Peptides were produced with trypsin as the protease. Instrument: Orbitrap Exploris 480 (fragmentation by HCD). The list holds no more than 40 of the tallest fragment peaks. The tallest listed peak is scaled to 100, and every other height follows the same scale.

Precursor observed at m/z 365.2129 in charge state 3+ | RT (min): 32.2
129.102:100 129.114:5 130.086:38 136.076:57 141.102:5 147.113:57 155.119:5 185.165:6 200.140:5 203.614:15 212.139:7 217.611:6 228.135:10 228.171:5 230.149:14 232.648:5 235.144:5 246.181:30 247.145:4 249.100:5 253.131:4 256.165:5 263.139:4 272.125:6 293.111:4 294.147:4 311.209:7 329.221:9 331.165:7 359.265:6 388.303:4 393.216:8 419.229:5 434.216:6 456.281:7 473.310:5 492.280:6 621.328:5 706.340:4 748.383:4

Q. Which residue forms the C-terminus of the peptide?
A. Lysine (K).

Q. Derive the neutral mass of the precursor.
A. First m/z − 1.00728, then × 3: 1092.617 Da.

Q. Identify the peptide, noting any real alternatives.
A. TKVYENIVK, 0.99

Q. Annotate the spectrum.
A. {"y1": 147.113, "y2": 246.181, "y3": 359.265, "y4": 473.310, "b2": 230.149, "b3": 329.221, "b4": 492.280, "b5": 621.328, "y1-H2O": 129.102, "y1-NH3": 130.086, "y2-H2O": 228.171, "y4-NH3": 456.281, "y6-NH3": 748.383, "b2-H2O": 212.139, "b3-H2O": 311.209, "internal-NI-CO": 200.140, "internal-NI": 228.135, "internal-VY-CO": 235.144, "internal-VY": 263.139, "internal-YE": 293.111, "immonium Y": 136.076}

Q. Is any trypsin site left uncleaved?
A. Missed cleavage count: 1; located after K2.

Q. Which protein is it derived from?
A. DNA-directed RNA polymerase subunit beta (rpoB, Q1LI20), residues 1328 to 1336.